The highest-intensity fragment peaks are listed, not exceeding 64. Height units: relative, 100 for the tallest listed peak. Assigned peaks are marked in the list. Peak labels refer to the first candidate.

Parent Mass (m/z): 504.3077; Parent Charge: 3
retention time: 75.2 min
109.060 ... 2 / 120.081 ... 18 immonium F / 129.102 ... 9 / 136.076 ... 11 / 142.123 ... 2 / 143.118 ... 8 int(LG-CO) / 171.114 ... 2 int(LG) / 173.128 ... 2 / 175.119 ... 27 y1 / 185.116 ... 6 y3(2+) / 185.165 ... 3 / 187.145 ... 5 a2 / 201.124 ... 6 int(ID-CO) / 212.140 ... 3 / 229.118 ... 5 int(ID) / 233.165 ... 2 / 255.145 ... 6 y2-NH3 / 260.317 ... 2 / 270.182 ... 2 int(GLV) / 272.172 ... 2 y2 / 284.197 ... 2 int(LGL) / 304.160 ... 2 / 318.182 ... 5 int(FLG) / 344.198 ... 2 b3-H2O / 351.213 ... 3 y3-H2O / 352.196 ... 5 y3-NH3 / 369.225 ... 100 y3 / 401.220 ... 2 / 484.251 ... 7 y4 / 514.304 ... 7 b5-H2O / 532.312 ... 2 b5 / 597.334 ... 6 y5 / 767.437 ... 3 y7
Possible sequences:
1. LTFLGLVGIIDPPR (confidence 99%)
Modified residues: none; Calculated monoisotopic mass: 1509.8919 Da; Cleavages seen: 7 of 13; Observed mass: 1509.901 Da; Order taken from the database: L1-G5, L6-V7, G8-I9

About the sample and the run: Source species: Mus musculus. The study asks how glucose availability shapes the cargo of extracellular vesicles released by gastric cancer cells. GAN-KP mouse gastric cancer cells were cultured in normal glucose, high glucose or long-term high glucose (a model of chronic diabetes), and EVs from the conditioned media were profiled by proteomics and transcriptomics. Proteins were proteolysed with trypsin. The spectra were recorded on Q Exactive.